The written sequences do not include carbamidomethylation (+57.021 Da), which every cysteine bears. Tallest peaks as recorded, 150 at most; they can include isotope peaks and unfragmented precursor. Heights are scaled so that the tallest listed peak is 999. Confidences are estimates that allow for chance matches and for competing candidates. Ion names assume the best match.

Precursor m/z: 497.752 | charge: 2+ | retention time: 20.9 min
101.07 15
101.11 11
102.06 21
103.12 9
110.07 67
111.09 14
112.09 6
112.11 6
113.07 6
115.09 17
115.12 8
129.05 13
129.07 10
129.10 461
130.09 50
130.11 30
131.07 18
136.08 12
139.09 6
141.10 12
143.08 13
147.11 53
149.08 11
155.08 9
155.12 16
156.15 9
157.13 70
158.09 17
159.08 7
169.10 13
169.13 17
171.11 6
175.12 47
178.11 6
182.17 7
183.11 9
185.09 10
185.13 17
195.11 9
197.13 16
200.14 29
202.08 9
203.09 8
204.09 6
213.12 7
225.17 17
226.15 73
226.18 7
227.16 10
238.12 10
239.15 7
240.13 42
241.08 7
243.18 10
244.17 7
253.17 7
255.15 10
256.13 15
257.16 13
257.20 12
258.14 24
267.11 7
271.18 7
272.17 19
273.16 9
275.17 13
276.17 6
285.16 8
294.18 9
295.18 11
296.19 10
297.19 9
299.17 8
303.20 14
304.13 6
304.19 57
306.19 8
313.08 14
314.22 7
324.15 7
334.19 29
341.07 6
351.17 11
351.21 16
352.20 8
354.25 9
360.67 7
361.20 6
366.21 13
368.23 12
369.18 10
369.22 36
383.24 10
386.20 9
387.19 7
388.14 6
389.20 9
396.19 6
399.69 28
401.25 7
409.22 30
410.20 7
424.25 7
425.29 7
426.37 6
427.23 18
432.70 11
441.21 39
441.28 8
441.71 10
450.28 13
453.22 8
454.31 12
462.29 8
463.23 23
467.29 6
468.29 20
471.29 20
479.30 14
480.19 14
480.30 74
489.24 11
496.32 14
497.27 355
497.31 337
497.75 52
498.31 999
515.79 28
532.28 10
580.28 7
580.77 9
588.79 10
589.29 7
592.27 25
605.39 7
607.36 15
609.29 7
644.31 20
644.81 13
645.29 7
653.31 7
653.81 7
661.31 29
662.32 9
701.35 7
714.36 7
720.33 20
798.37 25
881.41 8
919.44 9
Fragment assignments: -
Proposed sequence: unidentified

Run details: Species: Homo sapiens. Experimental condition: material: cultured cells incubated with human plasma; treatment: human plasma and biotin (TurboID proximity labeling); extract: streptavidin pull-down of biotinylated proteins. Protein cleavage by trypsin. Acquired on Q Exactive with HCD.